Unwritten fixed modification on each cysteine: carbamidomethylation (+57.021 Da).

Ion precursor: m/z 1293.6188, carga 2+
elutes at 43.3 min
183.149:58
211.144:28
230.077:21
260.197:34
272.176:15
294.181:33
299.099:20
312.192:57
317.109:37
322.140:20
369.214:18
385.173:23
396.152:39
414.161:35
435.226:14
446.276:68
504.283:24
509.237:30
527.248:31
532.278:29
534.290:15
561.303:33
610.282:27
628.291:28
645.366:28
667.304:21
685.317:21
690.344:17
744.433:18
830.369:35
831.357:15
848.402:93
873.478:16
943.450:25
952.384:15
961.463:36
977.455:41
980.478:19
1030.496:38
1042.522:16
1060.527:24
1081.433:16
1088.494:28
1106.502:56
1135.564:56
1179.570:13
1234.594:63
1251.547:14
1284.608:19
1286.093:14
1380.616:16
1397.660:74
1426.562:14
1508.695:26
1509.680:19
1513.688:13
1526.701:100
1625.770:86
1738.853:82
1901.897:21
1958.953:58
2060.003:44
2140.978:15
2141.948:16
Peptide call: DGGSPITGYLVEYKEEGTEDWIK, probability 0.99
Calculated monoisotopic mass: 2585.2173 Da
Precursor error: +2.2 ppm
Matched intensity: 79%
Bond coverage: 17 of 22
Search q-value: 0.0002
Neutral mass: 2585.223 Da
Explained peaks: {"183.149": "int PI-CO", "211.144": "int PI", "230.077": "b3", "260.197": "y2", "294.181": "int PIT-H2O", "299.099": "b4-H2O", "312.192": "int PIT", "317.109": "b4", "322.140": "int TGY", "369.214": "int PITG", "396.152": "b5-H2O", "414.161": "b5", "435.226": "int ITGY", "446.276": "y3", "509.237": "b6-H2O", "527.248": "b6", "532.278": "int PITGY", "561.303": "y4", "610.282": "b7-H2O", "628.291": "b7", "667.304": "b8-H2O", "685.317": "b8", "690.344": "y5", "830.369": "b9-H2O", "943.450": "b10-H2O", "961.463": "b10", "977.455": "y8", "1030.496": "y17²⁺", "1042.522": "b11-H2O", "1060.527": "b11", "1088.494": "y9-H2O", "1106.502": "y9", "1135.564": "y19²⁺", "1234.594": "y10", "1284.608": "precursor-H2O²⁺", "1397.660": "y11", "1508.695": "y12-H2O", "1509.680": "y12-NH3", "1526.701": "y12", "1625.770": "y13", "1738.853": "y14", "1958.953": "y16", "2060.003": "y17"}

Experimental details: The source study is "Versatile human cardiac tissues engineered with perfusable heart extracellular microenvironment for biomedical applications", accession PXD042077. The sample was sourced from Sus scrofa domesticus. Conditions of this sample: material: decellularized heart extracellular matrix hydrogel. The protein sample was treated with trypsin for digestion. Which instrument and fragmentation? Q Exactive HF and HCD.